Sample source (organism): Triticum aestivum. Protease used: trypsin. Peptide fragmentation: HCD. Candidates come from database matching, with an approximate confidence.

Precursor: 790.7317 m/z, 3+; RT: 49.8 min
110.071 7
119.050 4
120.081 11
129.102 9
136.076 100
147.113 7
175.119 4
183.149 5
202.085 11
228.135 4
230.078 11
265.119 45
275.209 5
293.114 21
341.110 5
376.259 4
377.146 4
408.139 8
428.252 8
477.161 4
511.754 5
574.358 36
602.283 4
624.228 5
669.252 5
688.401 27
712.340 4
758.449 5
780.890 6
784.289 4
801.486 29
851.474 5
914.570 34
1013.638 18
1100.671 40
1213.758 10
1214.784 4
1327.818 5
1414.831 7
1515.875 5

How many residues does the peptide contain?
Residue count: 21.

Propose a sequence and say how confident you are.
YEDNFDATSNLSVIINPTTKK (0.99)

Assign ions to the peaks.
120.081 immonium F; 129.102 y1-H2O; 136.076 immonium Y; 147.113 y1; 202.085 internal-SN; 228.135 internal-NL; 230.078 internal-DN; 265.119 a2; 275.209 y2; 293.114 b2; 376.259 y3; 377.146 internal-DNF; 408.139 b3; 428.252 internal-PTTK; 574.358 y5; 669.252 b5; 688.401 y6; 758.449 y14++; 784.289 b6; 801.486 y7; 851.474 y16++; 914.570 y8; 1013.638 y9; 1100.671 y10; 1213.758 y11; 1414.831 y13; 1515.875 y14

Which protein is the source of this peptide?
Oxygen-evolving enhancer protein 2, chloroplastic (PSBP, Q00434), residues 122 to 142; it is shared, with other genes numbering 5.

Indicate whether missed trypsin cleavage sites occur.
Uncut after K20; total 1.

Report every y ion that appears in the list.
y1, y2, y3, y5, y6, y7, y8, y9, y10, y11, y13, y14 and y16.

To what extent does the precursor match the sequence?
Calculated m/z: 790.7323; error: -0.8 ppm.